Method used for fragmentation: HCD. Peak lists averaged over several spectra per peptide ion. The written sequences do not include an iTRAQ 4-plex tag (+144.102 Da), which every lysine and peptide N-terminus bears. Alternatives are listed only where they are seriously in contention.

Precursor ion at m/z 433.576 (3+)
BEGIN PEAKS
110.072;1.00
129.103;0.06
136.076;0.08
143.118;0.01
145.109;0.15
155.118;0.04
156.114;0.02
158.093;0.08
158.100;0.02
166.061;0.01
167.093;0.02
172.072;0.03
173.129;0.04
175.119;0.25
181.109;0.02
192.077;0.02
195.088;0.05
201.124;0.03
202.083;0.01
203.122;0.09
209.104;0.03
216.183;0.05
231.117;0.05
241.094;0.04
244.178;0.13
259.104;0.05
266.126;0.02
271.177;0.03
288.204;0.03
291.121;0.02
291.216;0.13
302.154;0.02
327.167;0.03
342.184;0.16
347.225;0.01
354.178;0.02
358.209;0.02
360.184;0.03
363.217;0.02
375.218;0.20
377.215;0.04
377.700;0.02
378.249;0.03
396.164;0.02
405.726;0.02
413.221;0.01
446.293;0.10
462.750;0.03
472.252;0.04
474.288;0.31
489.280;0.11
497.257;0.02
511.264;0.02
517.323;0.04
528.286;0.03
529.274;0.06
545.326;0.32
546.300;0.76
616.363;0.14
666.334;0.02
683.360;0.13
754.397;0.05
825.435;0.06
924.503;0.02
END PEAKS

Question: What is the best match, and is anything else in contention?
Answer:
- VMVAAHGNSLR (99%)

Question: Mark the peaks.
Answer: {"y1 +R": 175.119, "y2 +L": 288.204, "y4 +NS": 489.280, "y5 +G": 546.300, "y6 +H": 683.360, "y6^2": 342.184, "y7 +A": 754.397, "y7^2": 377.700, "y8 +A": 825.435, "y8^2": 413.221, "b1 +V": 244.178, "b2 +M": 375.218, "b3 +V": 474.288, "b4 +A": 545.326, "b5 +A": 616.363, "b6^2 +H": 377.215, "b7^2 +G": 405.726, "b8^2 +N": 462.750, "y1-NH3": 158.093, "y2-NH3": 271.177, "y3-NH3": 358.209, "y4-NH3": 472.252, "y5-NH3": 529.274, "y6-NH3": 666.334, "b9-H2O^2": 497.257, "a1": 216.183, "a2": 347.225, "a3": 446.293, "a4": 517.323, "int. HG-CO": 167.093, "int. GN": 172.072, "int. SL-CO": 173.129, "int. AH-CO": 181.109, "int. HG": 195.088, "int. SL": 201.124, "int. NS": 202.083, "int. MV-CO": 203.122, "int. AH": 209.104, "int. MV": 231.117, "int. GNS-H2O": 241.094, "int. GNS": 259.104, "int. AHG": 266.126, "int. MVA": 302.154, "int. HGNS": 396.164, "immonium H": 110.072, "intact tag": 145.109}

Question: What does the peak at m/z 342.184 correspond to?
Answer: You are looking at y6^2 at m/z 342.184, which corresponds to the last 6 residues (HGNSLR), charge 2+.

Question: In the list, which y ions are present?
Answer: y1, y2, y4, y5, y6, y7 and y8.

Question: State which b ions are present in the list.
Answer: b1, b2, b3, b4, b5, b6, b7 and b8.